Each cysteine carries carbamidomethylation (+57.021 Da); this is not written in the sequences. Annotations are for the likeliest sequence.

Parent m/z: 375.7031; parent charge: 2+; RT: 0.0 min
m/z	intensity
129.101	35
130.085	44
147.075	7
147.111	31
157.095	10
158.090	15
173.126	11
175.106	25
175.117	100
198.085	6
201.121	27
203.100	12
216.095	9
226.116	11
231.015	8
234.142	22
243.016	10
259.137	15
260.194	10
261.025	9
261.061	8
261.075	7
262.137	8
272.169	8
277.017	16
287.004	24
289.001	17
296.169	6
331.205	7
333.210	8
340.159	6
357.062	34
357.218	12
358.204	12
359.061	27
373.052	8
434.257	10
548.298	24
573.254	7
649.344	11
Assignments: {"147.11": "y1 +K", "234.14": "y2 +S", "333.21": "y3 +V", "434.26": "y4 +T", "548.30": "y5 +N", "649.34": "y6 +T", "203.10": "b2 +TT", "129.10": "y1-18", "130.09": "y1-17", "175.11": "a2"}
Rank 1: TTNTVSK
Reliability: highly likely
Close rivals: n/a
Mods: none; Elemental formula: C30H55N9O13; Precursor error: -0.4 ppm; Matched intensity: 33%; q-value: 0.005; Precursor neutral mass: 749.392 Da; Order not shown by the fragments: none

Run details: The material is from Homo sapiens. Sample conditions: strain: MOLM-14; material: cells; genotype: NRAS G12C; extract: multiplexed kinase inhibitor bead enrichment. The protease here was trypsin. Which instrument and fragmentation? Q Exactive HF and HCD.